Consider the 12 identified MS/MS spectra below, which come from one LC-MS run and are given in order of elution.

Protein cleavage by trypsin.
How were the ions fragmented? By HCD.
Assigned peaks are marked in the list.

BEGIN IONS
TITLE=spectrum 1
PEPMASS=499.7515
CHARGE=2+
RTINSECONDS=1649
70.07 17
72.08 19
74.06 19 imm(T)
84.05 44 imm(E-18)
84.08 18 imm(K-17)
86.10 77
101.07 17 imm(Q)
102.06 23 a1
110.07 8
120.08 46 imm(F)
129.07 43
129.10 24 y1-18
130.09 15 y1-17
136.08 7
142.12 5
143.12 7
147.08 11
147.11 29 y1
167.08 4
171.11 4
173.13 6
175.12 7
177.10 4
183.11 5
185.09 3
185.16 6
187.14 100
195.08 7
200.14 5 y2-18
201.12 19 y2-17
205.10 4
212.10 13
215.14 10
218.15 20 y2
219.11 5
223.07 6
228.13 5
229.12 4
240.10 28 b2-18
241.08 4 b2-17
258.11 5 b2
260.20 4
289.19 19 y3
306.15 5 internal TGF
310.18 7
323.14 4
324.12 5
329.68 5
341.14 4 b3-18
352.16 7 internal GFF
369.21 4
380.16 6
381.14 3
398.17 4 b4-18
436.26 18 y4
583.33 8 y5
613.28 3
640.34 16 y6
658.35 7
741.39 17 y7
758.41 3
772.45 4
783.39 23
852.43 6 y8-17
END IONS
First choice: EQTGFFAAK
Posterior probability: 99%
Modified residues: none
Order taken from the database: E1-Q2

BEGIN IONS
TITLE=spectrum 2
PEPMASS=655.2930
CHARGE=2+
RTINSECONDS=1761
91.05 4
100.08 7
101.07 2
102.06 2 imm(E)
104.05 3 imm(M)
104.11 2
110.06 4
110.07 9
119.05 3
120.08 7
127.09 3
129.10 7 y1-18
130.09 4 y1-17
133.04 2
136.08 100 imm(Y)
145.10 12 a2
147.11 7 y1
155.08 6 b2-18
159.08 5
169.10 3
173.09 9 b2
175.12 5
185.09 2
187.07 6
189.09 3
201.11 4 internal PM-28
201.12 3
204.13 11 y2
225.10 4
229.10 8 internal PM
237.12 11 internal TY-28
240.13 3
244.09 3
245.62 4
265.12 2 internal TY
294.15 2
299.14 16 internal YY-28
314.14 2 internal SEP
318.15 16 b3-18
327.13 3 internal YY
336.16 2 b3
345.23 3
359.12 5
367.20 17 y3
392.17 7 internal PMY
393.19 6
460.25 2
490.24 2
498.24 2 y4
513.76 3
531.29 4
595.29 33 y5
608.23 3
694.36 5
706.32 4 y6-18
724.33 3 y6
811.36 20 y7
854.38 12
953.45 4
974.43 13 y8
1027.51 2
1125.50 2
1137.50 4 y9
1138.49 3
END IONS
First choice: ATYYSEPMYGK
Posterior probability: 99%
Modified residues: none
Order taken from the database: A1-T2

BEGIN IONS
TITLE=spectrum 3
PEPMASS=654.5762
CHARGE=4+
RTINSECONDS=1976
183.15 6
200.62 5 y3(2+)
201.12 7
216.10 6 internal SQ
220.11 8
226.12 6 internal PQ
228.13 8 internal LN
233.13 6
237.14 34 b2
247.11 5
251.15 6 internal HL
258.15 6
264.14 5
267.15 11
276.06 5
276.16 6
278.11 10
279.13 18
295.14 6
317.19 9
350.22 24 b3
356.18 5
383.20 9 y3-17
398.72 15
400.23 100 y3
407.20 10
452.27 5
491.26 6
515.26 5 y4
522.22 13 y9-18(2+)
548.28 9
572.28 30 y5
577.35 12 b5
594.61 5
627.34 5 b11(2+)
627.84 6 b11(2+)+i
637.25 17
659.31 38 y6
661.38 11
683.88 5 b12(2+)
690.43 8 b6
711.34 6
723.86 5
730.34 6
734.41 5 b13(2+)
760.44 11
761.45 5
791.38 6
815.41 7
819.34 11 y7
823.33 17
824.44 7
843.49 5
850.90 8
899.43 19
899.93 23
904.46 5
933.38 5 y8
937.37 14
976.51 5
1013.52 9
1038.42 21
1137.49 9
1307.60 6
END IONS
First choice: VHLLNLNSPQHITSQNC(cam)SGDPQR
Posterior probability: 99%
Modified residues: carbamidomethylation on C17
Order taken from the database: V1-H2, L4-N5, N7-H11, S14-Q15, P21-R23

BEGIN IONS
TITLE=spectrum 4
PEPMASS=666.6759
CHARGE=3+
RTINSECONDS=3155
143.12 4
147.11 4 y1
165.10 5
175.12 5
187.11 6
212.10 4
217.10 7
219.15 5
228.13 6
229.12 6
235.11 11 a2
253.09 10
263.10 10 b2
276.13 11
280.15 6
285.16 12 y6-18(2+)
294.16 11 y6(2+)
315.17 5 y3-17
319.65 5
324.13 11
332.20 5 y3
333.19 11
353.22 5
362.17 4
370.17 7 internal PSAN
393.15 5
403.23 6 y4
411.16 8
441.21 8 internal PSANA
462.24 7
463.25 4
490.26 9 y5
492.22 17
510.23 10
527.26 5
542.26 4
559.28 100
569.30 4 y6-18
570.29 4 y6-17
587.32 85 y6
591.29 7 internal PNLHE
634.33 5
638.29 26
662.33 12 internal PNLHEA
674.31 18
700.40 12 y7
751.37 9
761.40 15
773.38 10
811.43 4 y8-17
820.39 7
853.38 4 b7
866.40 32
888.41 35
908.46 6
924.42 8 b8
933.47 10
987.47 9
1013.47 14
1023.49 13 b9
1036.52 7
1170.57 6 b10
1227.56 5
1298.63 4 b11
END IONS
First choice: FDPNLHEAVFQIPSANAK
Posterior probability: 99%
Modified residues: none
Order taken from the database: F1-D2, P3-E7, N16-A17

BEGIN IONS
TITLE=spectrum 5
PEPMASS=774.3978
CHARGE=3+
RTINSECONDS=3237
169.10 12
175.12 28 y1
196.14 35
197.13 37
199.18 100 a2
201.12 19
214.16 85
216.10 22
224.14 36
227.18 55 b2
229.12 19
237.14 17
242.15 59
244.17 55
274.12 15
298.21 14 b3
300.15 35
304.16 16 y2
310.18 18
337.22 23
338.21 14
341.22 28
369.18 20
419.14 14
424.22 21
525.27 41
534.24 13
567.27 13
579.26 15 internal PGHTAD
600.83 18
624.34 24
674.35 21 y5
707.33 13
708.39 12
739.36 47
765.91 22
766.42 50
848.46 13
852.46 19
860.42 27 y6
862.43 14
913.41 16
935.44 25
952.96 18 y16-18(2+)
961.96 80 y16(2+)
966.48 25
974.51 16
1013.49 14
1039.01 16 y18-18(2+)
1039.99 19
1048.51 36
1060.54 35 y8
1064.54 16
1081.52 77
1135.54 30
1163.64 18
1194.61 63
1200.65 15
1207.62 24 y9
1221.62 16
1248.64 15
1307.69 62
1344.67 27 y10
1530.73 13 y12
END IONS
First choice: LIATPGHTADHFSLWLQEER
Posterior probability: 99%
Modified residues: none
Order taken from the database: P5-T8, A9-D10, S13-L14, L16-E18

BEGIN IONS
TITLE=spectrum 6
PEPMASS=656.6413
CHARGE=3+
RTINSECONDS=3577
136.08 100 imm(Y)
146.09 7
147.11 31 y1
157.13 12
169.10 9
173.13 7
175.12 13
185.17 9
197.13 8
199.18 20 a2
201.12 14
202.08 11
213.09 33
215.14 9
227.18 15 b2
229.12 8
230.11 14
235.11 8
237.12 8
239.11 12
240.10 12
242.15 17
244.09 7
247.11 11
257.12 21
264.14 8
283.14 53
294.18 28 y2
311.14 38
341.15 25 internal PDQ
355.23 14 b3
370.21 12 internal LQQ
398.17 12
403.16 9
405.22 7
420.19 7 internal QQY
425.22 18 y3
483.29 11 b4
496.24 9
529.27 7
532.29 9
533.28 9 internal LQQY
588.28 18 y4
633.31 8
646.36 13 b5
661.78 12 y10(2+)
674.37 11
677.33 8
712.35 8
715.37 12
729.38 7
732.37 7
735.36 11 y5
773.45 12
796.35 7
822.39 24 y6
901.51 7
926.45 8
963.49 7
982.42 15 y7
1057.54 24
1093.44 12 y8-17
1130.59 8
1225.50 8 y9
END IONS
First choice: ILQQYPDQC(cam)SFYMFK
Posterior probability: 99%
Modified residues: carbamidomethylation on C9
Order taken from the database: D7-Q8

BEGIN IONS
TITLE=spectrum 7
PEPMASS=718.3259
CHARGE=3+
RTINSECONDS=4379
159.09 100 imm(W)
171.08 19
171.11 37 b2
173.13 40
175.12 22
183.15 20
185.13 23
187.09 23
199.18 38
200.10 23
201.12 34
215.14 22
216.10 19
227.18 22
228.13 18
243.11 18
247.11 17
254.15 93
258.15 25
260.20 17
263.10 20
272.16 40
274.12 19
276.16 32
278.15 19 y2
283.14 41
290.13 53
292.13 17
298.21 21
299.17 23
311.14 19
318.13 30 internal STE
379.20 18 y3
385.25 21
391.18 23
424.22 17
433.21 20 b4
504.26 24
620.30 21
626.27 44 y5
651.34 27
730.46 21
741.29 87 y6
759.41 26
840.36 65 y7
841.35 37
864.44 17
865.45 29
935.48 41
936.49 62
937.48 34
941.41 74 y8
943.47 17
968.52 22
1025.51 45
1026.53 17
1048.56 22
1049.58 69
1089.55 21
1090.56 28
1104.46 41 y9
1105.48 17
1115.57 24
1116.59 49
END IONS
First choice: AVFDWSTELYTVDC(cam)STMK
Posterior probability: 99%
Modified residues: carbamidomethylation on C14
Order taken from the database: A1-V2, F3-D4, W5-L9, C14-S15, M17-K18

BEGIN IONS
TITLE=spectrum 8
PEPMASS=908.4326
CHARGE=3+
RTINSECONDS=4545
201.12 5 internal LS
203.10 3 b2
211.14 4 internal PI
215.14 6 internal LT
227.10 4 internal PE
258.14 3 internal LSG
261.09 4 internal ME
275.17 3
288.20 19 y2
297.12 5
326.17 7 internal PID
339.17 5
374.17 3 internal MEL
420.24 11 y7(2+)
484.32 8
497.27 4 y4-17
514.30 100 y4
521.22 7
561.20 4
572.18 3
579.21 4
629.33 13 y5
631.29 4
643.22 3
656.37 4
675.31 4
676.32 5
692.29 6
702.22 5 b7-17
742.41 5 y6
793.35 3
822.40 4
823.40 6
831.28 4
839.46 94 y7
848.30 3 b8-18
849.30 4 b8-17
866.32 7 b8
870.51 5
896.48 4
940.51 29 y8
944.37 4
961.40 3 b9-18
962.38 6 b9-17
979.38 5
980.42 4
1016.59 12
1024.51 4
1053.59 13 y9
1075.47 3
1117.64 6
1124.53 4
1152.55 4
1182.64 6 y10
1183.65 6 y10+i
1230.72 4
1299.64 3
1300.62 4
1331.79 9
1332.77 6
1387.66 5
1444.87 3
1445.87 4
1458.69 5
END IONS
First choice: TTDDDGNFLLSGSSMELTPIDPELR
Posterior probability: 90%
Modified residues: none
Order taken from the database: D3-F8, L9-M15, P22-E23, L24-R25

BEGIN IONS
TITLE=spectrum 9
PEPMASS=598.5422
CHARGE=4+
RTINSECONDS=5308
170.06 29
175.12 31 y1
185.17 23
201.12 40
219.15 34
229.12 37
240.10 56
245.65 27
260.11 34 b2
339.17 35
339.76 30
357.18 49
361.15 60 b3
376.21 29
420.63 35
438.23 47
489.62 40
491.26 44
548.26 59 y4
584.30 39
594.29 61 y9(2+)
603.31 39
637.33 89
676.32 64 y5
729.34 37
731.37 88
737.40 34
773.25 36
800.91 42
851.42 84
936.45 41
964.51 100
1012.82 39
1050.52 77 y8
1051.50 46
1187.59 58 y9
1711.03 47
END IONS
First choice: VC(cam)TMTQALADIHNFIQQMNR
Posterior probability: 90%
Modified residues: carbamidomethylation on C2
Order taken from the database: V1-C2, M4-I11, N13-I15, Q17-N19
Likely co-fragmented peptide: EQVVQFVLDVFNTQK, 3+, precursor 598.65. Ions: b3 357.18, b5 584.30, y5 637.33, b6 731.37, y7 851.42, y8 964.51

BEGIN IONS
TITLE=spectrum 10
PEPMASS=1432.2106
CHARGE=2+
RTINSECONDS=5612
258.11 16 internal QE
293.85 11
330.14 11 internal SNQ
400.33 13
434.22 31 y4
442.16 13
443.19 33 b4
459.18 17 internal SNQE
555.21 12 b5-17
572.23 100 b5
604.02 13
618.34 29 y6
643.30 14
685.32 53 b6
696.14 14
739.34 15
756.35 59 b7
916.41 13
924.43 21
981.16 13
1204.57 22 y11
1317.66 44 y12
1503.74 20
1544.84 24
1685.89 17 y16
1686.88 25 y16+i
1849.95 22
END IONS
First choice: (ac)-ASNQELAC(cam)VYAALILQDDEVAITGEK
Posterior probability: 90%
Modified residues: acetylation on the N-terminus and carbamidomethylation on C8
Order taken from the database: A1-Q4, C8-Y10, A11-I14, Q16-V20, A21-I22, T23-K26

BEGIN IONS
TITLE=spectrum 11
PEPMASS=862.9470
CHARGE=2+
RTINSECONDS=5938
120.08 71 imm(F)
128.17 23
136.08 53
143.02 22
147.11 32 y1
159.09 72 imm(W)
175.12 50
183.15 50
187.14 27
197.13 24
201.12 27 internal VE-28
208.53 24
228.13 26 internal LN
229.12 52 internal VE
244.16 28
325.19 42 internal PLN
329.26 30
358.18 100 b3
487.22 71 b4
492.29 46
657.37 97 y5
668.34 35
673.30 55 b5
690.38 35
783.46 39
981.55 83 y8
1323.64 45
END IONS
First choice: (pyro)-QFVEWAPLNPLNWK
Posterior probability: 90%
Modified residues: cyclisation to pyroglutamate on the N-terminus
Order taken from the database: Q1-V3, P7-N9, P10-W13

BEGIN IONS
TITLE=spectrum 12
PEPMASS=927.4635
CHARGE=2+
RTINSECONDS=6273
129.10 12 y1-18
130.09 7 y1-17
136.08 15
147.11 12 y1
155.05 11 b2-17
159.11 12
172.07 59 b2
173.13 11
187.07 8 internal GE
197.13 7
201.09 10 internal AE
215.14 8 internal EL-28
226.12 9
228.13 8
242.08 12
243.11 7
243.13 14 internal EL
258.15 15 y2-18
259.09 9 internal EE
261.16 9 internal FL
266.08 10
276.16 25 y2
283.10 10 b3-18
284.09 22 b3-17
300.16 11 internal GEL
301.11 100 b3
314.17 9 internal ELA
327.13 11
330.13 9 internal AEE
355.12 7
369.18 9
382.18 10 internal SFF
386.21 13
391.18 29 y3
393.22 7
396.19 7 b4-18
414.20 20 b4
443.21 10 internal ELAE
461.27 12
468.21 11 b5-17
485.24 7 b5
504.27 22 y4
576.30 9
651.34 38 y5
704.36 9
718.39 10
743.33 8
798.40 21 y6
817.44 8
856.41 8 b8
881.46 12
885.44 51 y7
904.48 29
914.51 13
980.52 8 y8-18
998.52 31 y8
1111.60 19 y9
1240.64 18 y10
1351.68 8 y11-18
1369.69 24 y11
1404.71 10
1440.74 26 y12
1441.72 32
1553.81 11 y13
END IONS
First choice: NGELAEELLSFFLDEK
Posterior probability: 99%
Modified residues: none
Order taken from the database: N1-G2